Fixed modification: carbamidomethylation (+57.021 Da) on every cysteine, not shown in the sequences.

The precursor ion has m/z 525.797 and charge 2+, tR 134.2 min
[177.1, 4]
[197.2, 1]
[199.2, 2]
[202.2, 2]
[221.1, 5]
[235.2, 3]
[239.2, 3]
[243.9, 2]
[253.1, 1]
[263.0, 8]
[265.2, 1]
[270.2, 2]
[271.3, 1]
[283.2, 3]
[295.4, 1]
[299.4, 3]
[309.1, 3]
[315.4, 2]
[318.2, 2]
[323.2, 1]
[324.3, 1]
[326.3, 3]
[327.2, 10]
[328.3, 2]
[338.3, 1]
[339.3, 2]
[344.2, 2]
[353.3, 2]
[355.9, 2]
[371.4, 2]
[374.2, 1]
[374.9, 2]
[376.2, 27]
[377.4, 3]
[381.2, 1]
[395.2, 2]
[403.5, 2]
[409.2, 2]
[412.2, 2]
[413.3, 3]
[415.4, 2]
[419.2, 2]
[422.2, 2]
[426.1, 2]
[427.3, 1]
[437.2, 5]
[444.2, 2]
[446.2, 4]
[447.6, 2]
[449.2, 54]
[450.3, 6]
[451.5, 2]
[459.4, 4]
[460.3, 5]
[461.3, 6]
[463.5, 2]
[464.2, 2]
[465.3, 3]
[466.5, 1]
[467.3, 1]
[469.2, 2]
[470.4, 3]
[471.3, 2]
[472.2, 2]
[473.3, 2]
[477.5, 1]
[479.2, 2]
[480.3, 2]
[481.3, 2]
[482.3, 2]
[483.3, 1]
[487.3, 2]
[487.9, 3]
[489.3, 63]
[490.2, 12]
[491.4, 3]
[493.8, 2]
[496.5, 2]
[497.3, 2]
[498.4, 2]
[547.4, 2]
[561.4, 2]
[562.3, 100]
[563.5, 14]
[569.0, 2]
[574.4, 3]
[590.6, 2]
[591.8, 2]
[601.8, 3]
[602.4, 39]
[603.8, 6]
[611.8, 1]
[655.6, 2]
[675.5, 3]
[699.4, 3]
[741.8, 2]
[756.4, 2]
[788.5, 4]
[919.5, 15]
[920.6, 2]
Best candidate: DFLILPGYI (prob. 0.99)
Modified residues: none
Chemical formula: C53H79N9O13
Calculated monoisotopic mass: 1049.5797 Da
Explained intensity: 64%
Bond coverage: 7 of 8
Observed mass: 1049.579 Da
Explained peaks: 235.2 is a2; 263.0 is b2; 376.2 is b3; 377.4 is b3 isotope; 449.2 is y4; 450.3 is y4 isotope; 461.3 is a4; 489.3 is b4; 490.2 is b4 isotope; 562.3 is y5; 574.4 is a5; 602.4 is b5; 675.5 is y6; 699.4 is b6; 756.4 is b7; 788.5 is y7; 919.5 is b8; 920.6 is b8 isotope

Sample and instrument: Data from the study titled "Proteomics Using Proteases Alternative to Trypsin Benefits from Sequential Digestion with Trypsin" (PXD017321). The sample was sourced from Schizosaccharomyces pombe OY26. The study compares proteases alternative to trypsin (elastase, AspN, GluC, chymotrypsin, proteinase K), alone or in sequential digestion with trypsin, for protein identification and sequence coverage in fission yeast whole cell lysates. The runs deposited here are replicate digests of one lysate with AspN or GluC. The digestion used Asp-N. The spectra come from LTQ Orbitrap Elite, and fragmentation was by CID. Fragment masses are of low resolution, good to about 0.5 m/z.